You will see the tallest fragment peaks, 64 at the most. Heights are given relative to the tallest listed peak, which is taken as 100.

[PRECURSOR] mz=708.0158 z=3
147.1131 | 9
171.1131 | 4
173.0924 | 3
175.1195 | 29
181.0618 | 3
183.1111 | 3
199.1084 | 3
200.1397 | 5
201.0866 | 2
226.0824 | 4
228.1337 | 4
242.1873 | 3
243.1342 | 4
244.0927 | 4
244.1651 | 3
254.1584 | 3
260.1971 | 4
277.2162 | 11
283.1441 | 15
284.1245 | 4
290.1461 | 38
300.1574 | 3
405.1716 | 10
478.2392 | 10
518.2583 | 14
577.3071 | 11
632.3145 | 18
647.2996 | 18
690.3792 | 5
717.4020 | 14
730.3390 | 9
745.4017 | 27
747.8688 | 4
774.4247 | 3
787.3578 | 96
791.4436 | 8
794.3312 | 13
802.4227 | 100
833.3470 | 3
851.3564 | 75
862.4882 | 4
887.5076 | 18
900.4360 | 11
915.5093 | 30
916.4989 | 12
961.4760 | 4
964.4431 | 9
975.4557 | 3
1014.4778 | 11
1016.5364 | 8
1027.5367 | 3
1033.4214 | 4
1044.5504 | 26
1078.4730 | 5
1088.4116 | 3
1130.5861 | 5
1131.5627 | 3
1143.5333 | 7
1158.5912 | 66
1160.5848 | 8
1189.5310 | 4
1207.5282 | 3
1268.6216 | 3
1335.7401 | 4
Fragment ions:
ion	m/z
y1	175.1195
y2	290.1461
y3	405.1716
y4	518.2583
y5	647.2996
y6	794.3312
y7	851.3564
y8	964.4431
y9	1078.4730
y10	1207.5282
b2	254.1584
b6	632.3145
b7	745.4017
b8	802.4227
b9	915.5093
b10	1044.5504
b11	1158.5912
y6-CH4SO	730.3390
y7-CH4SO	787.3578
y7-H2O	833.3470
y10-CH4SO	1143.5333
y10-H2O	1189.5310
a7	717.4020
a8	774.4247
a9	887.5076
int(GL)	171.1131
int(NI-CO)	200.1397
int(EN-H2O)	226.0824
int(NI)	228.1337
int(LE)	243.1342
int(EN)	244.0927
int(GLE)	300.1574
What it could be:
* RPYTGGLGLENIGM(+15.99)ELDDR, probability 99%
Modifications: oxidation on M14
Chemical formula: C89H144N26O32S
Error: +4.5 ppm
Share of listed intensity explained: 78%
Bond coverage: 14 of 18
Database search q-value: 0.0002
Source protein: Dihydrolipoyl dehydrogenase (BJF96_g10033, A0A2J8D0L6)
Organism: Verticillium dahliae
Order taken from the database: R1-P2, Y3-G6

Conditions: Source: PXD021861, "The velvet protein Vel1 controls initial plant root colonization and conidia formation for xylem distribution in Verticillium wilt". Sample from Verticillium dahliae JR2. Conditions of this sample: strain: JR2; material: mycelium; medium: potato dextrose medium; time: 72 h growth; extract: GFP-Trap affinity pull-down. Proteolysis was carried out with trypsin. Run on Q Exactive HF. Peaks come from MaxQuant's processed lists, in which most multiply charged fragments are given as 1+.